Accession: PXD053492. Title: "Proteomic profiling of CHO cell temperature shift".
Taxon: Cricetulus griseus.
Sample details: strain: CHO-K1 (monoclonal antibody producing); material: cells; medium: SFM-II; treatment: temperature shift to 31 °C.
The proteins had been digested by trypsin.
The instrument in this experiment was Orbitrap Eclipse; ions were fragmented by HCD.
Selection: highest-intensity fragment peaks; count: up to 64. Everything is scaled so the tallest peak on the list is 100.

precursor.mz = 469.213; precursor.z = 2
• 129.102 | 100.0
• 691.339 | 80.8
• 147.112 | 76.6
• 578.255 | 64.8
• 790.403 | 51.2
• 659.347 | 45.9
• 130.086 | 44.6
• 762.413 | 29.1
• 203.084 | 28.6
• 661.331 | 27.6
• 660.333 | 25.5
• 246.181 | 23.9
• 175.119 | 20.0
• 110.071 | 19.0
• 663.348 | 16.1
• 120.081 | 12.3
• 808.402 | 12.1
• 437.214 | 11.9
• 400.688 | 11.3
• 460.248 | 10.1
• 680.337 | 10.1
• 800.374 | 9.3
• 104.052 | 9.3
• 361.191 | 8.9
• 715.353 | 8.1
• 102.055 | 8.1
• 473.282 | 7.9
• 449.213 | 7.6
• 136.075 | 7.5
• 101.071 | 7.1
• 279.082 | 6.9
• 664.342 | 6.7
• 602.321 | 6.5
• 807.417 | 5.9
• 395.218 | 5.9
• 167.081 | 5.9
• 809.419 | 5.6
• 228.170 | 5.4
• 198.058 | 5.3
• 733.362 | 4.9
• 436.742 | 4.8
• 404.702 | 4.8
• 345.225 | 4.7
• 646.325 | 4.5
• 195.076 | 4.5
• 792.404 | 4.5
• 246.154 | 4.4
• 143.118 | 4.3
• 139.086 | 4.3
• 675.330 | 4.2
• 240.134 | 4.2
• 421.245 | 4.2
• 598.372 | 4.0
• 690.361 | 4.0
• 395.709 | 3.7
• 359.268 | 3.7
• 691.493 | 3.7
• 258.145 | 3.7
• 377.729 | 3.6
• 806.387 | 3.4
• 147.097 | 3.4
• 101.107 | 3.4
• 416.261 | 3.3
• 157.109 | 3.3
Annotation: y1 +R 175.119, y2 +A 246.154, y3 +V 345.225, y4 +Q 473.282, y5 +E 602.321, y6 +G 659.347, y7 +M[Oxidation] 806.387, b2 +MM[Oxidation] 279.082, y1-18 157.109, prec-64^2+ 437.214, immonium Q 101.071, immonium E 102.055, immonium M 104.052
Top hit: MM[Oxidation]GEQVAR
How sure: 65%
Other possibilities: M[Oxidation]MGEQVAR (25%)
Neutral mass: 936.411 Da
Probably co-isolated: RYEEIVK, 2+, precursor 468.76. Ions: y1 147.112, y2 246.181, b3 449.213, b4 578.255, b5 691.339, b6 790.403